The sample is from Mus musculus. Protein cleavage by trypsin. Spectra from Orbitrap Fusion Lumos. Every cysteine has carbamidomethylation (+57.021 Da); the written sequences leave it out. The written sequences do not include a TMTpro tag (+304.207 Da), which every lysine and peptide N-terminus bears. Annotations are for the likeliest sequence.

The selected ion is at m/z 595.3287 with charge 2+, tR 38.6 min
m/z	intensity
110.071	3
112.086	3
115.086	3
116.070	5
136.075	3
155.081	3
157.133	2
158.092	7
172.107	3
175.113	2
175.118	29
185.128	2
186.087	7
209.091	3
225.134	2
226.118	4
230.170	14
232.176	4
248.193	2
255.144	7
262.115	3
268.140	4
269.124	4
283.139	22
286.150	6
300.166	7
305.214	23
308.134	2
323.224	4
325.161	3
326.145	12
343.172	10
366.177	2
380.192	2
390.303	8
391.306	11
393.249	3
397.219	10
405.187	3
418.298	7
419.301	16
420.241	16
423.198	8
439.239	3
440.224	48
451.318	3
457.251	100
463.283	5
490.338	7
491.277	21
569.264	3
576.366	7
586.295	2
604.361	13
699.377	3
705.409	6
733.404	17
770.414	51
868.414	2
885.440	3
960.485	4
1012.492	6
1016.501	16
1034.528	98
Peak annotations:
m/z 175.118: y1
m/z 457.251: y4
m/z 586.295: y5
m/z 699.377: y6
m/z 770.414: y7
m/z 420.241: b1
m/z 491.277: b2
m/z 604.361: b3
m/z 733.404: b4
m/z 158.092: y1-NH3
m/z 286.150: y2-NH3
m/z 343.172: y3-NH3
m/z 439.239: y4-H2O
m/z 440.224: y4-NH3
m/z 569.264: y5-NH3
m/z 463.283: a2
m/z 576.366: a3
m/z 705.409: a4
m/z 155.081: internal-PG
m/z 157.133: internal-AL-CO
m/z 185.128: internal-AL
m/z 186.087: internal-GQ
m/z 283.139: internal-PGQ
m/z 112.086: imm. R-NH3
m/z 305.214: whole tag
Proposed peptide: DALEPGQR
Certainty: very strong, 99%
Close rivals: none
Molecular formula: C44[13C]7H85N13[15N]2O17
Matched intensity: 58%
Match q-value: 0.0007
Source protein: Adenine phosphoribosyltransferase (Aprt, P08030)
Precursor neutral mass: 1188.643 Da